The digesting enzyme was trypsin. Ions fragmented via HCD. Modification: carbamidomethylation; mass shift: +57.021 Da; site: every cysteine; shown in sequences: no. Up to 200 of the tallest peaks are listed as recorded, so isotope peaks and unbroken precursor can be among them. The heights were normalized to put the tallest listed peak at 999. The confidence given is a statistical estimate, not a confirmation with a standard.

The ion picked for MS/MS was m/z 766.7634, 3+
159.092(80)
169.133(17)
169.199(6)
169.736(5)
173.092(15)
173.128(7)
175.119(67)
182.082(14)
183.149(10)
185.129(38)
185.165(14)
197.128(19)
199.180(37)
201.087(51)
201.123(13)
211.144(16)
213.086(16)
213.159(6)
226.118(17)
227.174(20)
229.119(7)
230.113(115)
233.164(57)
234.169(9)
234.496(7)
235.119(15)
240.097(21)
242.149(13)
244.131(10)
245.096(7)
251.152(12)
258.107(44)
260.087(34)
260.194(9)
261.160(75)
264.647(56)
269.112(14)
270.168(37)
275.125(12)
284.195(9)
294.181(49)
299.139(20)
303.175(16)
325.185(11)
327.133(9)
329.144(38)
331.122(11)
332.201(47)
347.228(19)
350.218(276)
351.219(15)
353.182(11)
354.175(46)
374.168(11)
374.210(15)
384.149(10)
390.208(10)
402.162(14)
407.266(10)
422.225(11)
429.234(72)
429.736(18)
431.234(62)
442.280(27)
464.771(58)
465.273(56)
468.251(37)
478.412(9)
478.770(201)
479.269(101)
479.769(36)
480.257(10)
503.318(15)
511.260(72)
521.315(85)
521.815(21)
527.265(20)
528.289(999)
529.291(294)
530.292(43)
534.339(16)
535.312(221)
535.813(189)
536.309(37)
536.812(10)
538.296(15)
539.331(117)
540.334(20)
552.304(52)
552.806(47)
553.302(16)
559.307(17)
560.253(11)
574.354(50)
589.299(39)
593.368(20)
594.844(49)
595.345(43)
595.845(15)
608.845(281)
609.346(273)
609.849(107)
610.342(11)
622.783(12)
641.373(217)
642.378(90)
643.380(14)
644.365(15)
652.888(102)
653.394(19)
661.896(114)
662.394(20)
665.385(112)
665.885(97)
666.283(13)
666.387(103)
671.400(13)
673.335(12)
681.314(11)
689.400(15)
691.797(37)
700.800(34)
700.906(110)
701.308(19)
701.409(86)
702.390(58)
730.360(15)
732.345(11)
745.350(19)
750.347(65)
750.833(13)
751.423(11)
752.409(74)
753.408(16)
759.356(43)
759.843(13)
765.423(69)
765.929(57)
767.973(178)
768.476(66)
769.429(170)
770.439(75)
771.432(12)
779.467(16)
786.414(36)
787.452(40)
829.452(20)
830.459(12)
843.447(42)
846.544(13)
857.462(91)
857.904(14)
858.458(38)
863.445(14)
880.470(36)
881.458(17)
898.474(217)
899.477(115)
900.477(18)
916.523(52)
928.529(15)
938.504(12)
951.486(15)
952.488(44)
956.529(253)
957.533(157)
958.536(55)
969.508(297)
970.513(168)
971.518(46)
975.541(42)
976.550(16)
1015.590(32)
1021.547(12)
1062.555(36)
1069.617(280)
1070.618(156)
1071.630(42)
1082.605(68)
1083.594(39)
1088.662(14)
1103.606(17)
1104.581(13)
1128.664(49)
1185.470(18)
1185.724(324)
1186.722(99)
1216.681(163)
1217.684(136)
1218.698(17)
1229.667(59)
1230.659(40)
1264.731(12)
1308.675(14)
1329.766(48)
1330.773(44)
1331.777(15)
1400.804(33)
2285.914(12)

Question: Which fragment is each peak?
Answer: y1 175.119 | y2 303.175 | y3 374.210 | y4 431.234 | y5 528.289 | y5^2 264.647 | y6 641.373 | y7 769.429 | y8 898.474 | y9 969.508 | y10 1082.605 | y11 1229.667 | b2 227.174 | b3 284.195 | b5 534.339 | b6 671.400 | b8 857.462 | b8^2 429.234 | b9 956.529 | b9^2 478.770 | b10 1069.617 | b10^2 535.312 | b11 1216.681 | b11^2 608.845 | b12 1329.766 | b12^2 665.385 | b13 1400.804 | b13^2 700.906 | b15^2 829.452 | y5-NH3 511.260 | y7-NH3 752.409 | y8-H2O 880.470 | y9-NH3 952.488 | a2 199.180 | a9 928.529 | AE-CO internal 173.092 | LP-CO internal 183.149 | LA internal 185.129 | VI-CO internal 185.165 | AE internal 201.087 | LP internal 211.144 | VI internal 213.159 | PGA internal 226.118 | EQ-CO internal 230.113 | IF-CO internal 233.164 | EQ-H2O internal 240.097 | QL internal 242.149 | IH internal 251.152 | EQ internal 258.107 | IF internal 261.160 | HH internal 275.125 | AEQ internal 329.144 | PGAQ internal 354.175 | IF-CO internal isotope 234.169 | b8^2 isotope 429.736 | b9^2 isotope 479.269 | b9^2 2nd isotope 479.769 | y5 isotope 529.291 | y5 2nd isotope 530.292 | b10^2 isotope 535.813 | b11^2 isotope 609.346 | b11^2 2nd isotope 609.849 | y6 isotope 642.378 | y6 2nd isotope 643.380 | b12^2 isotope 665.885 | b12^2 2nd isotope 666.387 | b13^2 isotope 701.409 | y7-NH3 isotope 753.408 | y7 isotope 770.439 | b8 isotope 858.458 | y8 isotope 899.477 | y8 2nd isotope 900.477 | b9 isotope 957.533 | b9 2nd isotope 958.536 | y9 isotope 970.513 | y9 2nd isotope 971.518 | b10 isotope 1070.618 | b10 2nd isotope 1071.630 | b11 isotope 1217.684 | b11 2nd isotope 1218.698 | b12 isotope 1330.773 | b12 2nd isotope 1331.777

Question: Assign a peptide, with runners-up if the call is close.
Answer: LLGIHHDAVIFLAEQLPGAQR (99%)